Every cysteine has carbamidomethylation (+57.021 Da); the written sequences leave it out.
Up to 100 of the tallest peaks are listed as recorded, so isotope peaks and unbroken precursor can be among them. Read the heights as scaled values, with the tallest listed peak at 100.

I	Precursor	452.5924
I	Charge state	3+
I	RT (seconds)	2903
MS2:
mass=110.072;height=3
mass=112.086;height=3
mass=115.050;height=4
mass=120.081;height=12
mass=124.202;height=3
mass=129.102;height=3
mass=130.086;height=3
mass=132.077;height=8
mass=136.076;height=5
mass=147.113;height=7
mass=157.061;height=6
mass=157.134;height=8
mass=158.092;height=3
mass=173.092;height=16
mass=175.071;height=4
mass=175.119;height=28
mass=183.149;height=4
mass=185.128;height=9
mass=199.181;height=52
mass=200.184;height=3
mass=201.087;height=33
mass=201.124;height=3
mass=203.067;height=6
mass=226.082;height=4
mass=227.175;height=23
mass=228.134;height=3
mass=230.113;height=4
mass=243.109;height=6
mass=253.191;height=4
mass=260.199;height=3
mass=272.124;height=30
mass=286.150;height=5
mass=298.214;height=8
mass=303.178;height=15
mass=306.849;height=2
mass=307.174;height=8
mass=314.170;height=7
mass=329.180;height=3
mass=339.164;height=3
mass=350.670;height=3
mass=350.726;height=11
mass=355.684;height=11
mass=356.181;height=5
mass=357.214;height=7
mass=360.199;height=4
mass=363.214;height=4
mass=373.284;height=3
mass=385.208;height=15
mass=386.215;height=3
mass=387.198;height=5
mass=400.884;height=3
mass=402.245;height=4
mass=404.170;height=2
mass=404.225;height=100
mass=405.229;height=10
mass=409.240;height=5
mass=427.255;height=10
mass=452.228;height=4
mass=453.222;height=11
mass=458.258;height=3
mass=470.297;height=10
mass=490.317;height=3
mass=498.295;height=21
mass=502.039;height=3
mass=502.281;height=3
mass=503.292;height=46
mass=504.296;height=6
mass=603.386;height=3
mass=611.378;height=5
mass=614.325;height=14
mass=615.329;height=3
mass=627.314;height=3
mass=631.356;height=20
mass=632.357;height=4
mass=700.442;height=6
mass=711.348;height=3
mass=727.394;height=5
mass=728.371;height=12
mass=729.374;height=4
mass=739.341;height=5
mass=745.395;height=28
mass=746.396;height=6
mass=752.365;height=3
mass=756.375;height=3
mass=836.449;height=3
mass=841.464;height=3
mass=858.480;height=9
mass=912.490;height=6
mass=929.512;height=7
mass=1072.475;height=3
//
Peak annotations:
175.119: y_1
303.178: y_2
404.225: y_3
503.292: y_4
631.356: y_5
745.395: y_6
858.480: y_7
929.512: y_8
227.175: b_2
298.214: b_3
427.255: b_4
498.295: b_5
611.378: b_6
158.092: y_1-NH3
286.150: y_2-NH3
386.215: y_3-H2O
387.198: y_3-NH3
614.325: y_5-NH3
307.174: y_5-H2O++
727.394: y_6-H2O
728.371: y_6-NH3
841.464: y_7-NH3
912.490: y_8-NH3
409.240: b_4-H2O
836.449: b_8-NH3
199.181: a_2
470.297: a_5
157.134: int(LA-CO)
173.092: int(AE-CO)
185.128: int(LA)
201.087: int(AE)
201.124: int(VT)
228.134: int(LN)
230.113: int(TQ)
243.109: int(NQ)
272.124: int(AEA)
314.170: int(LAE)
329.180: int(QVT)
385.208: int(LAEA)
112.086: imm R-NH3
200.184: a_2 13C
405.229: y_3 13C
504.296: y_4 13C
615.329: y_5-NH3 13C
632.357: y_5 13C
729.374: y_6-NH3 13C
746.396: y_6 13C
Candidate peptides:
1. LLAEALNQVTQR 99%
Modifications: none
Calculated monoisotopic mass: 1354.7569 Da
Mass error: -1.1 ppm
Bond coverage: 10 of 11
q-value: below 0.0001

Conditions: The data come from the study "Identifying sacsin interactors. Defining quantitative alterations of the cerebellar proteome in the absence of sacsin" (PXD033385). Species in the dataset: Homo sapiens and Mus musculus. Recorded for this sample: strain: C57BL/6; material: cerebellum; genotype: Sacs knockout; extract: whole tissue lysate (8 M urea); method: Orbitrap Exploris 480. Proteins were cut into peptides with trypsin. Fragmented by HCD.